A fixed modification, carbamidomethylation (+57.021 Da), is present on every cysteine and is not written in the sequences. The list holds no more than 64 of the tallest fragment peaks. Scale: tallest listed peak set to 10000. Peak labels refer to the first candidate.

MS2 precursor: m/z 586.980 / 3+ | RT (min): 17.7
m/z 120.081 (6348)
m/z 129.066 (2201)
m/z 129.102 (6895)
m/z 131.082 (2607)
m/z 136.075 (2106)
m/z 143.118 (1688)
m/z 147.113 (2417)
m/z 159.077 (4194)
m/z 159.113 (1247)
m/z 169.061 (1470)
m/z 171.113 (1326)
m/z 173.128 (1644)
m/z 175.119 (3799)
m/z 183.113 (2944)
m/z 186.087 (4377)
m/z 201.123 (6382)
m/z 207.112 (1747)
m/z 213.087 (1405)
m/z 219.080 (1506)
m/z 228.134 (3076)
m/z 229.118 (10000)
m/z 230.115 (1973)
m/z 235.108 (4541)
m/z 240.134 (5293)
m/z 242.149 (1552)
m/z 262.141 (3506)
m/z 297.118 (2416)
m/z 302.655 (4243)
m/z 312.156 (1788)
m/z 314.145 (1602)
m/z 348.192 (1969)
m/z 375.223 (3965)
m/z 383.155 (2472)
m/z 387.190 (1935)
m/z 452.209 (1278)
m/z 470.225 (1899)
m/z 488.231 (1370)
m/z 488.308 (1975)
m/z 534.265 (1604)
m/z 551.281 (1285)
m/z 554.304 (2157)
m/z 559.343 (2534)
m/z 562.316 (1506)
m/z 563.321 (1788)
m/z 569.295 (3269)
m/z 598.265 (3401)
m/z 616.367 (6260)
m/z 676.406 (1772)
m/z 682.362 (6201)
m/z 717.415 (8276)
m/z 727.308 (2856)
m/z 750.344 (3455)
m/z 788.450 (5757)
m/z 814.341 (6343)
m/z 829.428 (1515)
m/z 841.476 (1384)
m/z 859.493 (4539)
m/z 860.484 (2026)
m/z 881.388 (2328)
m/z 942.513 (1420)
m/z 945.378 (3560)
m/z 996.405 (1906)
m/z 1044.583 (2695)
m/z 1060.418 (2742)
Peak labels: y1 +K at 147.11 | y2 +D at 262.14 | y3 +L at 375.22 | y4 +L at 488.31 | y5 +A at 559.34 | y6 +G at 616.37 | y7 +T at 717.42 | y8 +A at 788.45 | y9 +A at 859.49 | y11 +GQ at 1044.58 | b2 +AS at 159.08 | b4 +VE at 387.19 | b5 +T at 488.23 | y1-H2O at 129.10 | y9-H2O at 841.48 | b3-H2O at 240.13 | b5-H2O at 470.23 | b6-H2O at 569.30 | a2 at 131.08 | int. ATG at 230.12 | int. GAL at 242.15 | int. QGQ at 314.15
Sequences that fit:
1. ASVETVQGQAATGALLDK	99%
Chemical formula: C74H127N21O28 | Bond coverage: 13 of 17 | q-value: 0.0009 | From protein: transketolase (LOC100837200, I1H1V5) | Taxon: Brachypodium distachyon

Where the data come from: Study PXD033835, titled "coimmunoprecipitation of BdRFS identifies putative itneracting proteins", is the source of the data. The sample is from Brachypodium distachyon. The sample: material: leaf; health: healthy; extract: co-immunoprecipitation eluate, in-gel trypsin digest. Protease used: trypsin. Fragmentation was carried out by HCD, with Q Exactive HF as the instrument.